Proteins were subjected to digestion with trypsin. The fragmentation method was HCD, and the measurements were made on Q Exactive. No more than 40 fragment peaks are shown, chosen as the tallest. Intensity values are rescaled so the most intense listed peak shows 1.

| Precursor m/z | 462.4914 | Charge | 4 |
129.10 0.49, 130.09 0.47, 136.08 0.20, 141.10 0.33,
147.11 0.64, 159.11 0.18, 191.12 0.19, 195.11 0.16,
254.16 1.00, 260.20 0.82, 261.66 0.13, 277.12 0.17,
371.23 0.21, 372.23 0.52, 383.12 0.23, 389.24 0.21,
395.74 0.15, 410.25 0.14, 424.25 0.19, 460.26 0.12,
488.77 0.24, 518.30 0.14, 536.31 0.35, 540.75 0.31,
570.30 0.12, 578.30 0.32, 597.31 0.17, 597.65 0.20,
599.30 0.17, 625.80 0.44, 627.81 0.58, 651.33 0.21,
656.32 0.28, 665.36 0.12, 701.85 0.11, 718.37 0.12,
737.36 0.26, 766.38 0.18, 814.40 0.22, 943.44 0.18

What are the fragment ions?
147.11  y1 +K
260.20  y2 +I
536.31  y4 +FE
651.33  y5 +D
814.40  y6 +Y
943.44  y7 +E
540.75  y8^2 +H
625.80  y10^2 +GI
254.16  b2 +RP
656.32  b10^2
129.10  y1-18
130.09  y1-17
371.23  y3-18
518.30  y4-18
277.12  int. FE
136.08  imm(Y)

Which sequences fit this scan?
RPTK[GG]GIHEYDFEIK - 0.99

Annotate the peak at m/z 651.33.
The peak at m/z 651.33 comes from y5, that is, the last 5 residues (DFEIK), charge 1+.